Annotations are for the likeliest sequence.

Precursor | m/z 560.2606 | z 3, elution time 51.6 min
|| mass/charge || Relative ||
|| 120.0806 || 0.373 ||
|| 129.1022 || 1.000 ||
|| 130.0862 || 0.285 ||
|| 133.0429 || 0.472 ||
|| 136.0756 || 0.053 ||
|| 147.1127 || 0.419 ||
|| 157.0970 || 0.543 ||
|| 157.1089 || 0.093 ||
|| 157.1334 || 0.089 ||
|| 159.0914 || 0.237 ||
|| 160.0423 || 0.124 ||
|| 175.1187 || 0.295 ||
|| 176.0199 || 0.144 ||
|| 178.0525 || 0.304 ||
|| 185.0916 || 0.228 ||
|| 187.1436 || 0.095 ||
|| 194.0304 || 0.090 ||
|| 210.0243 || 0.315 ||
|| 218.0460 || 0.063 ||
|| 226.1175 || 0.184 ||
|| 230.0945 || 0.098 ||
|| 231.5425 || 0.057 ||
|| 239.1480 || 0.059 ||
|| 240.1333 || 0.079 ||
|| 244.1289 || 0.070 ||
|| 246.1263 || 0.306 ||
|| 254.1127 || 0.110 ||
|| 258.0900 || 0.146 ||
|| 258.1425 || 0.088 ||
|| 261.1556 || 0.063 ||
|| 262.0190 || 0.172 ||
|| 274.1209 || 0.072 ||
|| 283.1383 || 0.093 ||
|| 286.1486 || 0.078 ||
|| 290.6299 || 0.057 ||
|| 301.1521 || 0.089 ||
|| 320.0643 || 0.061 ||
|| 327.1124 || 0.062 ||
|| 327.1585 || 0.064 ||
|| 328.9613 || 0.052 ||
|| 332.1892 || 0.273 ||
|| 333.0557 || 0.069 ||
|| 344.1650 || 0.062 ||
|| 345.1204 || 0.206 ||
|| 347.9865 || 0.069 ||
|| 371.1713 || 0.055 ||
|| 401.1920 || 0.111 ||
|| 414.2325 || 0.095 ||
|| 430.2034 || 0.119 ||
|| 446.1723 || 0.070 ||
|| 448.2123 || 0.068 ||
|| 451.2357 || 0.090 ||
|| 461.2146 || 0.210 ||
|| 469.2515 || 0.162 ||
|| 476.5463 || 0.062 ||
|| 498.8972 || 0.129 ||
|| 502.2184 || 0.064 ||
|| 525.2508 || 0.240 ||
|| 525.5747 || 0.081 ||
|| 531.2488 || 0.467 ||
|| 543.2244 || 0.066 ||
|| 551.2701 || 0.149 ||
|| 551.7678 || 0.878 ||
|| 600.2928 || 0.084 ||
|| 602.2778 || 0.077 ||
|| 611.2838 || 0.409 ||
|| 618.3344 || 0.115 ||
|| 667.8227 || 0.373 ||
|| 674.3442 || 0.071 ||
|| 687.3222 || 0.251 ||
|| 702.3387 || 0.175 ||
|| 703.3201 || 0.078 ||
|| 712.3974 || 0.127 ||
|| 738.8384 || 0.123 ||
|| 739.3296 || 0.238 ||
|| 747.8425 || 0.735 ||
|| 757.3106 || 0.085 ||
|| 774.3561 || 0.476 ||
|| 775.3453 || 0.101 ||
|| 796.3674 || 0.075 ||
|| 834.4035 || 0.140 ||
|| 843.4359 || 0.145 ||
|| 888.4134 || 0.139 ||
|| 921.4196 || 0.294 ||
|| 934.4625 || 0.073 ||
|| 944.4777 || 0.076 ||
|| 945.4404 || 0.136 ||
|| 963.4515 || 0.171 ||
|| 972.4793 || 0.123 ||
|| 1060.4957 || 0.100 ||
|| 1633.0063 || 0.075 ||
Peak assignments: F immonium (120.08); y1-H2O (129.10); y1-NH3 (130.09); C(cam) immonium (133.04); y1 (147.11); a2 (157.10); b2 (185.09); int PC[+57.0215]-CO (230.09); int DK (244.13); int C[+57.0215]L-CO (246.13); int PC[+57.0215] (258.09); y2-NH3 (258.14); int C[+57.0215]L (274.12); int GDK (301.15); b3-H2O (327.11); y3 (332.19); y6^2+ (344.17); b3 (345.12); int PC[+57.0215]L (371.17); int LGDK (414.23); int C[+57.0215]LGD (446.17); y8^2+ (461.21); y4 (469.25); y13^3+ (498.90); y14^3+ (531.25); int PC[+57.0215]LGD (543.22); y5 (600.29); y11-H2O^2+ (602.28); y11^2+ (611.28); y12^2+ (667.82); y6 (687.32); y13-H2O^2+ (738.84); y13-NH3^2+ (739.33); y13^2+ (747.84); y7 (774.36); y14^2+ (796.37); y8 (921.42)
Suggested sequence: SPC[+57.0215]LGDKFSSMHGQK
Confidence: 0.99
Runners-up: none
Modifications: carbamidomethylation on C3; Elemental formula: C70H111N21O23S2; Mass error: -0.2 ppm; Explained intensity: 57%; Cleavages seen: 11 of 14; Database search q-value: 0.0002; Neutral mass: 1677.760 Da; Stretches of unproven order: G5-K7, G13-Q14
Probably co-isolated: RESESLWGR, 2+, precursor 560.28. Ions: y1 (175.12); b2 (286.15); y5 (618.33); b6 (702.34); y7 (834.40); b7 (888.41); b8 (945.44); y8 (963.45)

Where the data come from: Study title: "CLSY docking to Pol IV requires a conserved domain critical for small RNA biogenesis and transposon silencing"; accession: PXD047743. Derived from Arabidopsis thaliana. Recorded for this sample: material: flowers, immunoprecipitated. The sample was digested using trypsin. Mass spectrometer used: Q Exactive.